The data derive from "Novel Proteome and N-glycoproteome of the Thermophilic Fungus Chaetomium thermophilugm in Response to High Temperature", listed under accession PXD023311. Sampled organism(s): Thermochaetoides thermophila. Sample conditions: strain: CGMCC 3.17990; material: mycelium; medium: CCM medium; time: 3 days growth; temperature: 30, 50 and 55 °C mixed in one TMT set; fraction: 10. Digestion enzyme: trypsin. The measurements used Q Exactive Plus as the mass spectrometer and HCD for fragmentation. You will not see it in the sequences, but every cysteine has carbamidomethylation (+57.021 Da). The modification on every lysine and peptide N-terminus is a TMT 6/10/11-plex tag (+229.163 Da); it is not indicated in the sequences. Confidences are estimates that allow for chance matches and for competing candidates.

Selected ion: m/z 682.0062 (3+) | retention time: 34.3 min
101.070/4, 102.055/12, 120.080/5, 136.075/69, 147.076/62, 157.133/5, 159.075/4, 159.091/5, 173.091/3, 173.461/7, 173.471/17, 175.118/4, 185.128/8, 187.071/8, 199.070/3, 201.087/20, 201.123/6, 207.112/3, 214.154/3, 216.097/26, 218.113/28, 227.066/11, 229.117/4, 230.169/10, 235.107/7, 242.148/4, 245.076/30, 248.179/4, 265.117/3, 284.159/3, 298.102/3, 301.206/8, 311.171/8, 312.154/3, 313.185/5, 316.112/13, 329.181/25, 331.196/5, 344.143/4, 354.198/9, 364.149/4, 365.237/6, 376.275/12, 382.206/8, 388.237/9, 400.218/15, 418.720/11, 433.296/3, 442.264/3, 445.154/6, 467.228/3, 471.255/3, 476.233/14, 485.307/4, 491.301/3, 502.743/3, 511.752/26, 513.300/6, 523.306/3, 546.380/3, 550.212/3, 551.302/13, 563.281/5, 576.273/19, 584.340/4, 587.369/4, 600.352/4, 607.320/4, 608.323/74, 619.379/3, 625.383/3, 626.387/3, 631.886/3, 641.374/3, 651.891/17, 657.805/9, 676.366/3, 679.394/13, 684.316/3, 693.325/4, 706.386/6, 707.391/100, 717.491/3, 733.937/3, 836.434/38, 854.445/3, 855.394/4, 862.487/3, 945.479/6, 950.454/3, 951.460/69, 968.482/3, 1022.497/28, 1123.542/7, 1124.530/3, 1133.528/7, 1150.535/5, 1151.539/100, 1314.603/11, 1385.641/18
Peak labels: 147.076: y1, 218.113: y2, 331.196: y3, 301.206: b1, 388.237: b2, 551.302: b3, 608.323: b4, 707.391: b5, 836.434: b6, 951.460: b7, 1022.497: b8, 1151.539: b9, 1314.603: b10, 1385.641: b11, 201.087: y2-NH3, 313.185: y3-H2O, 1133.528: b9-H2O, 523.306: a3, 679.394: a5, 1123.542: a9, 157.133: int AI-CO, 159.075: int DA-CO, 185.128: int AI, 187.071: int DA, 201.123: int IS, 207.112: int YA-CO, 214.154: int QL-CO, 216.097: int SQ, 227.066: int ED-H2O, 229.117: int VE, 235.107: int YA, 242.148: int QL, 245.076: int ED, 298.102: int EDA-H2O, 311.171: int ISQ-H2O, 316.112: int EDA, 329.181: int ISQ, 344.143: int VED, 364.149: int AEY, 400.218: int AISQ, 442.264: int ISQL, 445.154: int EDAE, 101.070: imm(Q), 102.055: imm(E), 136.075: imm(Y), 230.169: intact tag
ID: ASYGVEDAEYAISQLAQ
Assignment confidence: 0.99
Modified residues: only the fixed ones
Error: -1.6 ppm
Matched intensity: 75%
Cleavages seen: 14 of 16
Organism: Chaetomium thermophilum
Observed mass: 2042.997 Da
Order not fixed by the main ion series: I12-Q14